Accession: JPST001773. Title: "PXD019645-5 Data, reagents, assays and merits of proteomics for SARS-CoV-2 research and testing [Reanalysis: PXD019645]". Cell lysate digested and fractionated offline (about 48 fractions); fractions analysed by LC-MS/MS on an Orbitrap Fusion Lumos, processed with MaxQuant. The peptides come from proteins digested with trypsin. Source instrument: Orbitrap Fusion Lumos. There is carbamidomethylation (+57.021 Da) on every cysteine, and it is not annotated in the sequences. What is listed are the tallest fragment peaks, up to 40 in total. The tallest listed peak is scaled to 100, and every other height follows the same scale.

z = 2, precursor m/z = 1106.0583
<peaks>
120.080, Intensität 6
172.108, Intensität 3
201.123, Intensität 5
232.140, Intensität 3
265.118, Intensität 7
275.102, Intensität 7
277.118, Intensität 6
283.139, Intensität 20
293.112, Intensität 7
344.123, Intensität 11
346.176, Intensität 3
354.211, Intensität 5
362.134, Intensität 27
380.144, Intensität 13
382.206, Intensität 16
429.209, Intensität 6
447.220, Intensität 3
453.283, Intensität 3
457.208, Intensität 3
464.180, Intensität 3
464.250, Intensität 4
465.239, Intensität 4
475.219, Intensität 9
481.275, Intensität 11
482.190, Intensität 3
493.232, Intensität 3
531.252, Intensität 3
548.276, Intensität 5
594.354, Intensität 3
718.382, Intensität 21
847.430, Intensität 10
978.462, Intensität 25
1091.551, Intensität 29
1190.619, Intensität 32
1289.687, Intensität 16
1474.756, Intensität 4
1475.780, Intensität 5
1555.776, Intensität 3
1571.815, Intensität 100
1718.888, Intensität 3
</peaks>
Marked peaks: 120.08 = F immonium, 201.12 = internal-SL, 232.14 = y2, 265.12 = a2, 275.10 = b2-H2O, 283.14 = internal-PGQ, 293.11 = b2, 362.13 = b3-H2O, 380.14 = b3, 382.21 = internal-PGQV, 475.22 = b4-H2O, 481.28 = internal-PGQVV, 493.23 = b4, 531.25 = y5-NH3, 548.28 = y5, 718.38 = y7, 847.43 = y8, 978.46 = y9, 1091.55 = y10, 1190.62 = y11, 1289.69 = y12, 1474.76 = y14, 1571.82 = y15, 1718.89 = y16
Candidates:
- EYSLFPGQVVIMEGINTTGR (prob. 99%)
Mods: none
Elemental formula: C98H155N25O31S
Calculated monoisotopic mass: 2210.1042 Da
Precursor mass error: -1.0 ppm
Explained intensity: 85%
Precursor neutral mass: 2210.102 Da
Residues the ladder does not order: E1-Y2, G7-Q8, G14-I15, N16-T18, G19-R20